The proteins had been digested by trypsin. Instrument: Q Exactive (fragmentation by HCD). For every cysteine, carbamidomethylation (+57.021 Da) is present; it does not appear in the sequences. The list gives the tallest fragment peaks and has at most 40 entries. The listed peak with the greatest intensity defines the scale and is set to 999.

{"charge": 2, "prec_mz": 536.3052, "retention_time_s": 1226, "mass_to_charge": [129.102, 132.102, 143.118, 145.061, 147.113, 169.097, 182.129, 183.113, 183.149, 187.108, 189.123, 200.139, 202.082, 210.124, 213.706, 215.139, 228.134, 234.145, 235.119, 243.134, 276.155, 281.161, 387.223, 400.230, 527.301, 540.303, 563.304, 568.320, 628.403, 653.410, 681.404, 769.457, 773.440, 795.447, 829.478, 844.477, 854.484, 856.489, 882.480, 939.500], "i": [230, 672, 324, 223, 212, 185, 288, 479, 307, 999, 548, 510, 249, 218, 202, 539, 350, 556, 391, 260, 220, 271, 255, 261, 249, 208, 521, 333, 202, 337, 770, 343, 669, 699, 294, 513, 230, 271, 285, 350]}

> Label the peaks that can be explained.
147.11 -> y1 +K, 234.15 -> y2 +S, 563.30 -> y5 +TID, 773.44 -> y7 +PI, 387.22 -> y7(2+), 844.48 -> y8 +A, 228.13 -> b2 +QV, 129.10 -> y1-18, 210.12 -> b2-18, 281.16 -> b3-18, 200.14 -> a2, 527.30 -> p-18(2+), 540.30 -> int. PITID

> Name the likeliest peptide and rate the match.
QVAPITIDSK (99%)

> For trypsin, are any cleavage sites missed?
Missed sites: 0.

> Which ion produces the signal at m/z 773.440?
The ion observed at m/z 773.440 is y7. It represents the last 7 residues (PITIDSK), charge 1+.

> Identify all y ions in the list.
y1, y2, y5, y7 and y8.

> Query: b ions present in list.
b2.